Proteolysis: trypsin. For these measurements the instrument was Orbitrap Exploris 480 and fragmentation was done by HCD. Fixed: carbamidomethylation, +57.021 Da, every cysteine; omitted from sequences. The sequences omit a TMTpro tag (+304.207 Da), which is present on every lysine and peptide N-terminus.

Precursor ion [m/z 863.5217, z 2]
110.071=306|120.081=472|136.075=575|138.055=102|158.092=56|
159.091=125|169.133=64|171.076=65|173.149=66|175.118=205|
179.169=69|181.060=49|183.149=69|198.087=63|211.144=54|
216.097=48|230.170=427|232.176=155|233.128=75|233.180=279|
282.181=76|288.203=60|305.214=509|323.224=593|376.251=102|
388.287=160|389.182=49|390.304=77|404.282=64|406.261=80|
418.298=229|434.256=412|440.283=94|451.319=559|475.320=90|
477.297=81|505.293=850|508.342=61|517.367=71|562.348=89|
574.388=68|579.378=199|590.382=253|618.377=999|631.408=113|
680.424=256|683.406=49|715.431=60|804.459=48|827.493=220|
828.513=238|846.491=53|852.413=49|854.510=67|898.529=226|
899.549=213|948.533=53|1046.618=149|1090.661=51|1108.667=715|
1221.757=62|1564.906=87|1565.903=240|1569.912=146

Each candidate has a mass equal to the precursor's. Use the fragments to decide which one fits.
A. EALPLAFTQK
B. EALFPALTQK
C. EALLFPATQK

A
b and y ions with a match: 14 for A, 9 for B and 9 for C.

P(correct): 0.99
What each peak is: {"120.081": "Imm-F", "183.149": "internal LP-CO", "211.144": "internal LP", "282.181": "internal ALP", "305.214": "cleaved tag", "406.261": "a1", "434.256": "b1", "451.319": "y1", "477.297": "a2", "505.293": "b2", "562.348": "y2-NH3", "579.378": "y2", "590.382": "a3", "618.377": "b3", "680.424": "y3", "715.431": "b4", "827.493": "y4", "828.513": "b5", "854.510": "prec-H2O^2", "898.529": "y5", "899.549": "b6", "1046.618": "b7", "1090.661": "y7-H2O", "1108.667": "y7", "1221.757": "y8"}